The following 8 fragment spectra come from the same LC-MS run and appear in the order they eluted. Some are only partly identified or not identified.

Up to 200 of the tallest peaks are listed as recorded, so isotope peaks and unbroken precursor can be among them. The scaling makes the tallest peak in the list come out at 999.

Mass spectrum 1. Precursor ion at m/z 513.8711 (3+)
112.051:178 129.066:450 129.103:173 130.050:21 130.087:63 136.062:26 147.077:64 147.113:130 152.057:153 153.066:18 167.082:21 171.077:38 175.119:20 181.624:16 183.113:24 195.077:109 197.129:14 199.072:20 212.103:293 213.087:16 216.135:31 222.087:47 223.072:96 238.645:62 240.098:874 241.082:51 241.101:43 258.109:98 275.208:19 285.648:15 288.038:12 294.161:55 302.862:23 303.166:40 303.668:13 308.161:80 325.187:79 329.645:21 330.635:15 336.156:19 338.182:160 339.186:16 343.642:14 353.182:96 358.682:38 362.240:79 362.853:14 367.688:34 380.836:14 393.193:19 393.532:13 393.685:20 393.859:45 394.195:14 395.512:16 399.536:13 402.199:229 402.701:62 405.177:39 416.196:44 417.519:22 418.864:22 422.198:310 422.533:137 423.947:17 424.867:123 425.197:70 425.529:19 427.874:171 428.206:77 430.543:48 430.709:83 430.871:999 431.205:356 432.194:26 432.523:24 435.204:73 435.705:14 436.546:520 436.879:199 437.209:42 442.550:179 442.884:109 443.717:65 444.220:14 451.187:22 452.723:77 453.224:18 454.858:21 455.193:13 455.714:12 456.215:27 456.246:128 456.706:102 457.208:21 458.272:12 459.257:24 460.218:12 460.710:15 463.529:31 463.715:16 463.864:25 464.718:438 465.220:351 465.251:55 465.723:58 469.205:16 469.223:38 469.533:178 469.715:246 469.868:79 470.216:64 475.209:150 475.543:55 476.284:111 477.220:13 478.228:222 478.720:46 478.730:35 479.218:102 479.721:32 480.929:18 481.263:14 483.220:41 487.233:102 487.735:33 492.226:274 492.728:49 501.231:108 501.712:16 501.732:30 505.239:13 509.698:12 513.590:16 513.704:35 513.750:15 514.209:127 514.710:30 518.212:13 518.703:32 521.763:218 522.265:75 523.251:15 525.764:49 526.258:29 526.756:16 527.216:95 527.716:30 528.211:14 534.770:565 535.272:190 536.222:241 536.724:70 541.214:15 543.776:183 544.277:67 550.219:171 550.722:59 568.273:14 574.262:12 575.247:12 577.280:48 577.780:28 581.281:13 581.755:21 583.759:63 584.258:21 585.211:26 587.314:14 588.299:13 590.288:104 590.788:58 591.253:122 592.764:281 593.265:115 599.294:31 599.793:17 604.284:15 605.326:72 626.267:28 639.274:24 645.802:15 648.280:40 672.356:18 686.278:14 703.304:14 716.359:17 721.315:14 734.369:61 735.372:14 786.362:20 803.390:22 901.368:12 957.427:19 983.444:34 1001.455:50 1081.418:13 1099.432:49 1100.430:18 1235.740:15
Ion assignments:
129.103	y1-H2O
130.087	y1-NH3
147.113	y1
181.624	y3++
238.645	y4++
240.098	b2-H2O
241.082	b2-NH3
241.101	b2-H2O isotope
258.109	b2
275.208	y2
294.161	y5-H2O++
303.166	y5++
303.668	y5++ isotope
353.182	b3-H2O
358.682	y6-H2O++
362.240	y3
367.688	y6++
402.199	y7-H3PO4++
402.701	y7-H3PO4++ isotope
451.187	y7++
452.723	y8-H3PO4++
453.224	y8-H3PO4++ isotope
458.272	y4-H2O
459.257	y4-NH3
476.284	y4
501.712	y8++
536.222	y9-H3PO4++
536.724	y9-H3PO4++ isotope
585.211	y9++
587.314	y5-H2O
588.299	y5-NH3
592.764	y10-H3PO4++
593.265	y10-H3PO4++ isotope
605.326	y5
716.359	y6-H2O
734.369	y6
735.372	y6 isotope
803.390	y7-H3PO4
901.368	y7
Call: EQLS[Phospho]TS[Phospho]EENSKK
How sure: almost certain, 98%
Other candidates: nothing close
Backbone bonds with an ion: 10 of 11
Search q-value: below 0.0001
Measured neutral mass: 1538.591 Da
Residues whose order the peaks leave open: E1-Q2

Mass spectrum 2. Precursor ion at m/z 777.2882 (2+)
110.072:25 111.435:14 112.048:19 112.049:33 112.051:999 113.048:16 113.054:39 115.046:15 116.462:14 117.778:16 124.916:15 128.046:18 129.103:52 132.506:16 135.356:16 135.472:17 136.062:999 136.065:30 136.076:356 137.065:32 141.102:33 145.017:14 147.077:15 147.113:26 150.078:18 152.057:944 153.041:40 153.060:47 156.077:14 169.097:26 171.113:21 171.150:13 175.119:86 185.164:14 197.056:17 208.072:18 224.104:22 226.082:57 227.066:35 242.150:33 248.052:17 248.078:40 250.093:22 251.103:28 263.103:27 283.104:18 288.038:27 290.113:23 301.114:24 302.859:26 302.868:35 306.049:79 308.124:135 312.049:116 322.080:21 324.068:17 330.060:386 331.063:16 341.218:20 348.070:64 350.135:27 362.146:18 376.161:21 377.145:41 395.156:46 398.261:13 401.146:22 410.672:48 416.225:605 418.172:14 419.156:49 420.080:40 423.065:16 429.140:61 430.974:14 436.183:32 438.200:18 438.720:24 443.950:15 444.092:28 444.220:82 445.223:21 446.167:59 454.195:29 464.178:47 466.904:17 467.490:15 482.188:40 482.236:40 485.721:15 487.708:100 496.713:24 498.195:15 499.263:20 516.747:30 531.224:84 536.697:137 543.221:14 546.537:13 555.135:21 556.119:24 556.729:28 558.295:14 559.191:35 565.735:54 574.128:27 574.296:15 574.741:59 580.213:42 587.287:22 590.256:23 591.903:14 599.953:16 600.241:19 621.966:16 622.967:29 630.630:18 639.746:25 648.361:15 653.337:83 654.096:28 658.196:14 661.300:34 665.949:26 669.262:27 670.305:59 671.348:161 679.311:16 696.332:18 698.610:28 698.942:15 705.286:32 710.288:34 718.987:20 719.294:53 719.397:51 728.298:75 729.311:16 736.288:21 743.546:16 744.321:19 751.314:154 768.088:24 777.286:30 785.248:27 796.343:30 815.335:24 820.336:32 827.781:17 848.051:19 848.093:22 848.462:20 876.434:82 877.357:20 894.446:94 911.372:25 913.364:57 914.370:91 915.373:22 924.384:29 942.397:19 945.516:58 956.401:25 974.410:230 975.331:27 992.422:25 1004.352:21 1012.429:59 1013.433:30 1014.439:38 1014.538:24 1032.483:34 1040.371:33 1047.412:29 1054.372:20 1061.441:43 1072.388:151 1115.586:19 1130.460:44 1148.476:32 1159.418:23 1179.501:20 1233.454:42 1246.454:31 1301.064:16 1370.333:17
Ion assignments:
136.076	immonium Y
175.119	y1
290.113	b3-H2O
308.124	b3
322.080	int(PGS[Phospho])
376.161	y7++
377.145	b4-H2O
395.156	b4
410.672	y8-H3PO4++
416.225	y4
454.195	a5
464.178	b5-H2O
482.188	b5
487.708	y10-H3PO4++
499.263	y5-H3PO4
531.224	y11-H3PO4++
536.697	y10++
574.741	y12-H3PO4++
580.213	y11++
653.337	y7-H3PO4
705.286	b8-H3PO4
728.298	precursor-H3PO4++
751.314	y7
777.286	precursor++
785.248	b8-H2O
820.336	y8-H3PO4
877.357	y9-H3PO4
974.410	y10-H3PO4
975.331	y9
1040.371	b11-H3PO4
1054.372	y10-H2O
1061.441	y11-H3PO4
1072.388	y10
1148.476	y12-H3PO4
1159.418	y11
1246.454	y12
Call: SGYSSPGS[Phospho]PGT[Phospho]PGSR
How sure: almost certain, 99%
Other candidates: nothing close
Backbone bonds with an ion: 7 of 14
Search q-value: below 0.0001
Measured neutral mass: 1552.562 Da
Residues whose order the peaks leave open: S1-Y3, G7-S8, P9-T11, P12-S14

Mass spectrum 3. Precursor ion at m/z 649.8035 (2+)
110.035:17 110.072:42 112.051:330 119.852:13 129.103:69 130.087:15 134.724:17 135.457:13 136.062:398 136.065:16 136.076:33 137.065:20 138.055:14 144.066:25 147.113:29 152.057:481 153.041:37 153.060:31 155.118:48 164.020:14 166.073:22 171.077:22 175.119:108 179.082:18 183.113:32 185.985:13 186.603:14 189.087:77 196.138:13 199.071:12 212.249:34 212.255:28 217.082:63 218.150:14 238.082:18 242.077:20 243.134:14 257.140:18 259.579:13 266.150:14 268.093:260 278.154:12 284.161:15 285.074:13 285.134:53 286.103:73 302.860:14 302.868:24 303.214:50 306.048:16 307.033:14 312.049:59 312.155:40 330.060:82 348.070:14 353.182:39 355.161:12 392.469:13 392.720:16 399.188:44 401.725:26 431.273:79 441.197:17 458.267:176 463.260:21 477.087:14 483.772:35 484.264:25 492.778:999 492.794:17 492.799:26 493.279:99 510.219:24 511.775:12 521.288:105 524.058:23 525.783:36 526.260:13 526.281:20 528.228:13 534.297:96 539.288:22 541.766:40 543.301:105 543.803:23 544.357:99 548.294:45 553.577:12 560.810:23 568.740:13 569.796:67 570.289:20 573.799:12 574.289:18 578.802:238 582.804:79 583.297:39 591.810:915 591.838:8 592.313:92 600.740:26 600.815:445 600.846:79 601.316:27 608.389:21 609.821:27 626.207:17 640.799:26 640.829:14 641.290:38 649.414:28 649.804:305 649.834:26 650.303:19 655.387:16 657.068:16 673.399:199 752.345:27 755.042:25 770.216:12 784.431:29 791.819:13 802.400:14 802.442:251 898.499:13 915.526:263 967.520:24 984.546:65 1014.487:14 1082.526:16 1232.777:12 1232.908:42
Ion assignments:
175.119	y1
189.087	a2
199.071	b2-H2O
217.082	b2
243.134	int(LE)
286.103	b3-H3PO4
303.214	y2
392.720	y6-H2O++
399.188	b4-H3PO4
401.725	y6++
431.273	y3
458.267	y7++
492.778	y8-H3PO4++
493.279	y8-H3PO4++ isotope
528.228	b5-H3PO4
541.766	y8++
543.301	y9-H3PO4++
543.803	y9-H3PO4++ isotope
544.357	y4
600.815	precursor-H3PO4++
601.316	precursor-H3PO4++ isotope
626.207	b5
640.799	precursor-H2O++
641.290	precursor-NH3++
649.804	precursor++
650.303	precursor++ isotope
655.387	y5-H2O
673.399	y5
784.431	y6-H2O
802.442	y6
898.499	y7-NH3
915.526	y7
984.546	y8-H3PO4
1082.526	y8
Call: DTS[Phospho]LEELQKR
How sure: almost certain, 99%
Other candidates: nothing close
Backbone bonds with an ion: 8 of 9
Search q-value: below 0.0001
Measured neutral mass: 1297.592 Da
Residues whose order the peaks leave open: D1-T2

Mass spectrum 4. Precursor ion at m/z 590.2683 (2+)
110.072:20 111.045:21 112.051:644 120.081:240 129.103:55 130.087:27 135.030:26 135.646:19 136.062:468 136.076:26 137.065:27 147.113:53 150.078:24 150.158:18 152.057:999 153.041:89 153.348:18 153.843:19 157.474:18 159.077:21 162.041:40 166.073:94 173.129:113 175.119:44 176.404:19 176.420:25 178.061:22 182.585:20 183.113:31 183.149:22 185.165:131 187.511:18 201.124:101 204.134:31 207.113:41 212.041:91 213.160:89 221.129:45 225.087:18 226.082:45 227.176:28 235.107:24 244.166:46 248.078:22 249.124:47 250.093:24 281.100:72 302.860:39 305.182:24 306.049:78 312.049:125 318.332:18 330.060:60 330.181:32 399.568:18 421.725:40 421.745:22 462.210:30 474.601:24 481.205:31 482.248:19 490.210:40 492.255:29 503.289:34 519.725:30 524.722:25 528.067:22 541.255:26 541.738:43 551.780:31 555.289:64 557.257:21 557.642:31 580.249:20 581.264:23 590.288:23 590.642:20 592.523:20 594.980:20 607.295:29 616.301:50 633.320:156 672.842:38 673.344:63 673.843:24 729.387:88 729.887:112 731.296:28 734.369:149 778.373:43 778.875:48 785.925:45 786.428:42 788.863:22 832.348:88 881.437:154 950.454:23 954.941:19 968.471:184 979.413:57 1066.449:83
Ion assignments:
120.081	immonium F
129.103	y1-H2O
130.087	y1-NH3
147.113	y1
173.129	a2
183.113	b2-H2O
201.124	b2
204.134	y2
305.182	y3
330.181	b3-H2O
481.205	y9-H2O++
490.210	y9++
524.722	y10-H2O++
581.264	precursor-H2O++
633.320	y7-H3PO4
731.296	y7
734.369	y8-H3PO4
832.348	y8
881.437	y9-H3PO4
968.471	y10-H3PO4
979.413	y9
1066.449	y10
Call: ISFTGS[Phospho]TTTGK
How sure: about even, 55%
Other candidates: ISFTGST[Phospho]TTGK (less likely, 25%); ISFTGSTT[Phospho]TGK (less likely, 20%)
Measured neutral mass: 1178.522 Da

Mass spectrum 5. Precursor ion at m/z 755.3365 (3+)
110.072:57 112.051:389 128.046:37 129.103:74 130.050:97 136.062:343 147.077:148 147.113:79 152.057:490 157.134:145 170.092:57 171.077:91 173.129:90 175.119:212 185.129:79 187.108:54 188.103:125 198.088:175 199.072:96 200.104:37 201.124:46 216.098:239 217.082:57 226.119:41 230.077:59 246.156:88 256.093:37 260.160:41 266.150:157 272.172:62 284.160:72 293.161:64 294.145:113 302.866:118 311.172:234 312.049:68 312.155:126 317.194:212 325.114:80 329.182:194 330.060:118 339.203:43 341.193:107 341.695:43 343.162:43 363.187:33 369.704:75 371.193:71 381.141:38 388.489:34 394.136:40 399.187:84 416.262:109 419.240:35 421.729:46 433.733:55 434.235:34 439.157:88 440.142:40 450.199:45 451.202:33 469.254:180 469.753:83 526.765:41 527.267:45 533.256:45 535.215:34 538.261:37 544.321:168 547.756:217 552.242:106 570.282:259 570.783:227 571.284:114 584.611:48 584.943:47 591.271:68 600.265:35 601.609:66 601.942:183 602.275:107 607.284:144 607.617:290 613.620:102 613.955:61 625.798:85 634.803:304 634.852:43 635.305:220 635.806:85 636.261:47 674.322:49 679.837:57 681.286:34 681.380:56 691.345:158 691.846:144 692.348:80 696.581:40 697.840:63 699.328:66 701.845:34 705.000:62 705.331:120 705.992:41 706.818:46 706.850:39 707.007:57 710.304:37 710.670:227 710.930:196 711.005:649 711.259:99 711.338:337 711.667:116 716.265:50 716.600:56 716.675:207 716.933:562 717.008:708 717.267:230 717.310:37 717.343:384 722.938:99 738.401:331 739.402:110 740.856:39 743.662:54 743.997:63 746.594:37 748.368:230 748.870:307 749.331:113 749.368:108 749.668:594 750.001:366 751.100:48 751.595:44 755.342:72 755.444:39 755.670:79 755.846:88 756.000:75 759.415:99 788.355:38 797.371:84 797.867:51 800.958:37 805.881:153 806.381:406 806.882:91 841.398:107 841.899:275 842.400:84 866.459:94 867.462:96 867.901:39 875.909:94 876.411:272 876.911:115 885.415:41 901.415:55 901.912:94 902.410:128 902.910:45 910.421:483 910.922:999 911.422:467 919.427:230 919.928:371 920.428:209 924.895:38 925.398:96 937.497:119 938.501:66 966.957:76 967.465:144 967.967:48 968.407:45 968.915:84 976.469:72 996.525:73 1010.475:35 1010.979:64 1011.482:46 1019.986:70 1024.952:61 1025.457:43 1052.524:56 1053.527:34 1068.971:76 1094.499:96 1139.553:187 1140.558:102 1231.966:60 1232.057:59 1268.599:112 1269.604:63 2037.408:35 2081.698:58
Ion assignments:
110.072	immonium H
175.119	y1
188.103	a2
198.088	b2-H2O
199.072	b2-NH3
216.098	b2
246.156	y2
311.172	b3-H2O
312.155	b3-NH3
317.194	y3
329.182	b3
341.193	y6++
341.695	y6++ isotope
343.162	int(DNL)
369.704	y7++
399.187	b4-NH3
416.262	y4
433.733	y8++
434.235	y8++ isotope
439.157	int(LSS[Phospho]A)
451.202	int(QGHQ)
469.254	y9++
469.753	y9++ isotope
526.765	y10++
527.267	y10++ isotope
544.321	y5
570.282	y11++
570.783	y11++ isotope
571.284	y11++ 2nd isotope
625.798	y12-H2O++
634.803	y12++
635.305	y12++ isotope
635.806	y12++ 2nd isotope
681.380	y6
691.345	y13++
691.846	y13++ isotope
692.348	y13++ 2nd isotope
738.401	y7
739.402	y7 isotope
748.368	y14++
748.870	y14++ isotope
749.331	precursor-H2O+++
749.368	y14++ 2nd isotope
749.668	precursor-NH3+++
750.001	precursor-NH3+++ isotope
755.342	precursor+++
755.670	precursor+++ isotope
756.000	precursor+++ 2nd isotope
797.371	y15-NH3++
797.867	y15-NH3++ isotope
805.881	y15++
841.398	y16++
866.459	y8
867.462	y8 isotope
875.909	y17-H3PO4++
919.427	y18-H3PO4++
919.928	y18-H3PO4++ isotope
920.428	y18-H3PO4++ 2nd isotope
924.895	y17++
937.497	y9
938.501	y9 isotope
968.407	y18++
968.915	y18++ isotope
1024.952	y19++
1025.457	y19++ isotope
1052.524	y10
1053.527	y10 isotope
1139.553	y11
1140.558	y11 isotope
1268.599	y12
1269.604	y12 isotope
Call: QSLSS[Phospho]ADNLESDAQGHQVAAR
How sure: almost certain, 98%
Other candidates: nothing close
Backbone bonds with an ion: 19 of 20
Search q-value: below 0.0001
Measured neutral mass: 2262.988 Da
Residues whose order the peaks leave open: Q1-S2

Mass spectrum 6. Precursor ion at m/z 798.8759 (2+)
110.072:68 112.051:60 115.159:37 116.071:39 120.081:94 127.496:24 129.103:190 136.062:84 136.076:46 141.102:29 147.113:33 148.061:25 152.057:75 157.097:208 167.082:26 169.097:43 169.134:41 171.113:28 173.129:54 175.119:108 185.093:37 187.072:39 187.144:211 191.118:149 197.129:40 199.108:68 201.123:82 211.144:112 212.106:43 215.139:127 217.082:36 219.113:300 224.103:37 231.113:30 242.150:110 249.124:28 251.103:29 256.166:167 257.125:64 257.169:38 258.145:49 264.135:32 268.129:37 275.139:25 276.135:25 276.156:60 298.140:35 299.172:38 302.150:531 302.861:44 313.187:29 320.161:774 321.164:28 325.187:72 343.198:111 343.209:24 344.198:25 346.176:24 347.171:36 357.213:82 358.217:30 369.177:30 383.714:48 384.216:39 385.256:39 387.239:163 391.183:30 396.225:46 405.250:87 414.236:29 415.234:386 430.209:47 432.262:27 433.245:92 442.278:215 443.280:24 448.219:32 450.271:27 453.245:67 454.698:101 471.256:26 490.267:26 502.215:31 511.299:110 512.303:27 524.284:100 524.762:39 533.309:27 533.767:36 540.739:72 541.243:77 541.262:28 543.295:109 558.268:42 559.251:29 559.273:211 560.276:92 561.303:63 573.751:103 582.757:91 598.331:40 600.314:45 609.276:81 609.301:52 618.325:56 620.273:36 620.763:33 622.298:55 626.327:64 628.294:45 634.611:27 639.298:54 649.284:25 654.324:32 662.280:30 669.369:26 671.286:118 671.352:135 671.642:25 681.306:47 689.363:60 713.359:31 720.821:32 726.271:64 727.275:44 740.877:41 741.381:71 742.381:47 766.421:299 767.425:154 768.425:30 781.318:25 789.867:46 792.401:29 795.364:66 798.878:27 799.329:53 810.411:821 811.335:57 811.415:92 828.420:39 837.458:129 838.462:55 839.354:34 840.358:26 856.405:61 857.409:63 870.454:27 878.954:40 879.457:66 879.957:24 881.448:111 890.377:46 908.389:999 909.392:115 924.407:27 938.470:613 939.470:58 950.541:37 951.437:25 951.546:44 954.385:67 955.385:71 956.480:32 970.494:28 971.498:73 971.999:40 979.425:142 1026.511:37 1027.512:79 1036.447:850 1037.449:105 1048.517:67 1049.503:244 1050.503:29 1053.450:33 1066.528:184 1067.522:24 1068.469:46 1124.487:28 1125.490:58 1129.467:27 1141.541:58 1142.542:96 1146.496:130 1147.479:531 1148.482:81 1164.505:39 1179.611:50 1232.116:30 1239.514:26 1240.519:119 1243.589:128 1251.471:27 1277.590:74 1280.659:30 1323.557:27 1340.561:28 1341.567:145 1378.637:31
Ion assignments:
120.081	immonium F
141.102	int(AP-CO)
157.097	int(PS-CO)
167.082	int(PS-H2O)
169.097	int(AP)
175.119	y1
185.093	int(PS)
187.144	int(TI-CO)
191.118	a2
197.129	int(TI-H2O)
211.144	int(PL)
215.139	int(TI)
219.113	b2
231.113	int(FT-H2O)
242.150	int(IQ)
249.124	int(FT)
257.125	int(QGA)
299.172	int(IQG)
302.150	b3-H2O
320.161	b3
321.164	b3 isotope
325.187	int(TIQ-H2O)
343.198	int(TIQ)
344.198	int(TIQ) isotope
385.256	y3
405.250	a4
415.234	b4-H2O
433.245	b4
442.278	y4
443.280	y4 isotope
454.698	y8++
490.267	int(FTIQ)
511.299	y5-H3PO4
512.303	y5-H3PO4 isotope
533.309	a5
533.767	y11-H3PO4++
543.295	b5-H2O
561.303	b5
573.751	y11-H2O++
582.757	y11++
600.314	b6-H2O
609.276	y5
618.325	b6
626.327	y6-H3PO4
639.298	y12++
671.352	b7-H2O
681.306	y13-NH3++
689.363	b7
713.359	y7-H3PO4
789.867	precursor-H2O++
798.878	precursor++
810.411	y8-H3PO4
811.335	y7
811.415	y8-H3PO4 isotope
881.448	y9-H3PO4
890.377	y8-H2O
908.389	y8
909.392	y8 isotope
938.470	y10-H3PO4
939.470	y10-H3PO4 isotope
979.425	y9
1036.447	y10
1037.449	y10 isotope
1066.528	y11-H3PO4
1067.522	y11-H3PO4 isotope
1146.496	y11-H2O
1147.479	y11-NH3
1148.482	y11-NH3 isotope
1164.505	y11
1179.611	y12-H3PO4
1277.590	y12
1280.659	y13-H3PO4
1378.637	y13
Call: AFTIQGAPSDS[Phospho]GPLR
How sure: almost certain, 99%
Other candidates: nothing close
Backbone bonds with an ion: 11 of 14
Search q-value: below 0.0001
Measured neutral mass: 1595.737 Da
Residues whose order the peaks leave open: A1-F2, S9-D10, P13-L14

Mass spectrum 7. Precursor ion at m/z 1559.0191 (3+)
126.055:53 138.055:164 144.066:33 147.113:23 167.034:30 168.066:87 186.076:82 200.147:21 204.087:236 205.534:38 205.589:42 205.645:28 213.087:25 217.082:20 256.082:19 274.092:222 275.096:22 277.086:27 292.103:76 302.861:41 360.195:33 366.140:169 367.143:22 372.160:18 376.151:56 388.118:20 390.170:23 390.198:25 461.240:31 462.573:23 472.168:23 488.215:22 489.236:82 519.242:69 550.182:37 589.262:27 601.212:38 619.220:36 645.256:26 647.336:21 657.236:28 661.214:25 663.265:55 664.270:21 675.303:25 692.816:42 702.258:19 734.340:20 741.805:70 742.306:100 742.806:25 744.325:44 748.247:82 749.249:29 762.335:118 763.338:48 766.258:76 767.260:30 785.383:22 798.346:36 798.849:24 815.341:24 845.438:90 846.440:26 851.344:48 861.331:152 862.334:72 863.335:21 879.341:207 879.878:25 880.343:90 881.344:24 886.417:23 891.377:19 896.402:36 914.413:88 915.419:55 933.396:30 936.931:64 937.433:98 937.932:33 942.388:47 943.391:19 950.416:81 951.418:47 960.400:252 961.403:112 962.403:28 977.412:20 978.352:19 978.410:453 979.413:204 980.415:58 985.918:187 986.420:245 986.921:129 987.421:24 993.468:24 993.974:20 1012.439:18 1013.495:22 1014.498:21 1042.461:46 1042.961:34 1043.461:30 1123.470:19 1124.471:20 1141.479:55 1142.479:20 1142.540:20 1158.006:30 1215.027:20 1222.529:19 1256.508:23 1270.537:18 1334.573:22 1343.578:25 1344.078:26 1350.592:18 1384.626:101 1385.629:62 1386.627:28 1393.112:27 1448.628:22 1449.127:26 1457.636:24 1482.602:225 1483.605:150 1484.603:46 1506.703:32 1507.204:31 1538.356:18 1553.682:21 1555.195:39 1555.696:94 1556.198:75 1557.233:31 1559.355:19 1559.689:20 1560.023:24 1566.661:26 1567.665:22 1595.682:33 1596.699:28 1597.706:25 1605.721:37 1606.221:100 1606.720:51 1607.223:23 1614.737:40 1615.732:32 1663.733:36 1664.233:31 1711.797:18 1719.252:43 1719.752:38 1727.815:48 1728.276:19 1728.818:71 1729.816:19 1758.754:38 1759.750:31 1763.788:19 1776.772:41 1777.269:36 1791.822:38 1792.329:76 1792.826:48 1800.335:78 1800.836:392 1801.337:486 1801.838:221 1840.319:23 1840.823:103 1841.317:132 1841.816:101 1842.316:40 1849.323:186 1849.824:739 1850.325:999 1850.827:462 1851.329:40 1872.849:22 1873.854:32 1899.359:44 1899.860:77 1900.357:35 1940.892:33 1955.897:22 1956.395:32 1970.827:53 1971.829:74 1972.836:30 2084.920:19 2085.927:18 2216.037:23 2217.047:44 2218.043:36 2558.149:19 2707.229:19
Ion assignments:
147.113	y1
213.087	int(PD)
217.082	b2
277.086	int(EM[Oxidation])
360.195	int(M[Oxidation]LV)
372.160	int(EM[Oxidation]L-H2O)
376.151	int(PDY)
390.170	int(EM[Oxidation]L)
390.198	y3
472.168	b5-H2O
488.215	int(PFQD)
489.236	int(EM[Oxidation]LV)
519.242	y4
589.262	int(PFQDT)
601.212	b6-H2O
619.220	b6
647.336	y5
692.816	y12-H3PO4++
702.258	b7-CH4SO
741.805	y12++
742.306	y12++ isotope
742.806	y12++ 2nd isotope
748.247	b7-H2O
749.249	b7-H2O isotope
766.258	b7
767.260	b7 isotope
798.346	y13++
798.849	y13++ isotope
815.341	b8-CH4SO
845.438	y7
846.440	y7 isotope
851.344	a8
861.331	b8-H2O
862.334	b8-H2O isotope
863.335	b8-H2O 2nd isotope
879.341	b8
879.878	y14++
880.343	b8 isotope
881.344	b8 2nd isotope
914.413	b9-CH4SO
915.419	b9-CH4SO isotope
936.931	y16-H3PO4++
937.433	y16-H3PO4++ isotope
937.932	y16-H3PO4++ 2nd isotope
950.416	a9
951.418	a9 isotope
960.400	b9-H2O
961.403	b9-H2O isotope
962.403	b9-H2O 2nd isotope
977.412	y16-NH3++
978.410	b9
979.413	b9 isotope
980.415	b9 2nd isotope
985.918	y16++
986.420	y16++ isotope
986.921	y16++ 2nd isotope
987.421	y16++ 3rd isotope
993.468	y17-H3PO4++
993.974	y17-H3PO4++ isotope
1012.439	y8
1042.461	y17++
1042.961	y17++ isotope
1043.461	y17++ 2nd isotope
1123.470	y9-H2O
1124.471	y9-H2O isotope
1141.479	y9
1142.479	y9 isotope
1222.529	b11
1256.508	y10
1334.573	y22-NH3++
1350.592	b12
1384.626	y12-H3PO4
1385.629	y12-H3PO4 isotope
1386.627	y12-H3PO4 2nd isotope
1448.628	y24-NH3++
1449.127	y24-NH3++ isotope
1482.602	y12
1483.605	y12 isotope
1484.603	y12 2nd isotope
1555.195	y26++
1555.696	y26++ isotope
1556.198	y26++ 2nd isotope
1566.661	b14
1567.665	b14 isotope
1595.682	y13
1596.699	y13 isotope
1597.706	y13 2nd isotope
1605.721	y27++
1606.221	y27++ isotope
1606.720	y27++ 2nd isotope
1607.223	y27++ 3rd isotope
1758.754	y14
1759.750	y14 isotope
1800.335	y31-H3PO4++
1840.319	y31-H2O++
1840.823	y31-NH3++
1841.317	y31-NH3++ isotope
1841.816	y31-NH3++ 2nd isotope
1842.316	y31-NH3++ 3rd isotope
1849.323	y31++
1849.824	y31++ isotope
1850.325	y31++ 2nd isotope
1850.827	y31++ 3rd isotope
1872.849	y16-H3PO4
1873.854	y16-H3PO4 isotope
1970.827	y16
1971.829	y16 isotope
1972.836	y16 2nd isotope
2084.920	y35-NH3++
2216.037	y19-H3PO4
2217.047	y19-H3PO4 isotope
2218.043	y19-H3PO4 2nd isotope
Call: SESGEEM[Oxidation]LVPFQDTPVEVEQNTELPDYLPEDES[Phospho]PTKEQDK
How sure: highly likely, 90%
Other candidates: nothing close
Backbone bonds with an ion: 22 of 39
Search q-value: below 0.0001
Measured neutral mass: 4674.035 Da
Residues whose order the peaks leave open: S1-E2, S3-E6, P10-F11, P15-E23, P25-D26, P29-E30, P34-T35, Q38-D39

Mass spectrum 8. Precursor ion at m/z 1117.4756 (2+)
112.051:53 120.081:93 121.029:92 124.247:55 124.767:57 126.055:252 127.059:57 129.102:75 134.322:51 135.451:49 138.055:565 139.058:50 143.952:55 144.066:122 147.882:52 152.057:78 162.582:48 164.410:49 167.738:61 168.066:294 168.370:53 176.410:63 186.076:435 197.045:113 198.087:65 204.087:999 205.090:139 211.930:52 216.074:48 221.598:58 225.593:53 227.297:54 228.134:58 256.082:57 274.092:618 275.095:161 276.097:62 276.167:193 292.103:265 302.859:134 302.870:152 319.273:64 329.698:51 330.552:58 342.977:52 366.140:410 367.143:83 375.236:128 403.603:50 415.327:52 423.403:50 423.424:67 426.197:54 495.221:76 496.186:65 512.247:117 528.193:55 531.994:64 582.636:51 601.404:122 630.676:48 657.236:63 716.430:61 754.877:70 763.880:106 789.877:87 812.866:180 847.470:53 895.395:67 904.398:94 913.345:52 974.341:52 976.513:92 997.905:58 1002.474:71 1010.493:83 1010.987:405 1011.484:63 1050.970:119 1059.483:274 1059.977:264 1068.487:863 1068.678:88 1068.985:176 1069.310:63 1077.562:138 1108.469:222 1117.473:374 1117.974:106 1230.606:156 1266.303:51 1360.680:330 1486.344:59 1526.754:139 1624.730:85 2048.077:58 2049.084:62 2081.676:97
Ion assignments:
198.087	b2-H2O
276.167	y2
375.236	y3
426.197	b4-NH3
512.247	b5-H3PO4
601.404	y5
716.430	y6
763.880	y14-H3PO4++
812.866	y14++
847.470	y7
904.398	y16-H3PO4++
976.513	y8
1068.487	precursor-H3PO4++
1068.985	precursor-H3PO4++ isotope
1077.562	y9
1108.469	precursor-H2O++
1117.473	precursor++
1117.974	precursor++ isotope
1360.680	y12
1526.754	y14-H3PO4
1624.730	y14
Call: QSLNS[Phospho]PS[Phospho]PGETEMDLLVTR
How sure: almost certain, 98%
Other candidates: nothing close
Backbone bonds with an ion: 9 of 18
Measured neutral mass: 2232.937 Da
Residues whose order the peaks leave open: Q1-S5, P6-S7, P8-E10, T18-R19

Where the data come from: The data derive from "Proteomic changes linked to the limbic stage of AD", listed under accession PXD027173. Sampled organism(s): Homo sapiens. Sample details: material: brain tissue, entorhinal cortex; clinical group: Alzheimer's disease (Braak stage III-IV); extract: Fe(III)-IMAC phosphopeptide enrichment. Digestion protease: trypsin. The mass spectrometer used was Q Exactive HF, with HCD as the fragmentation method.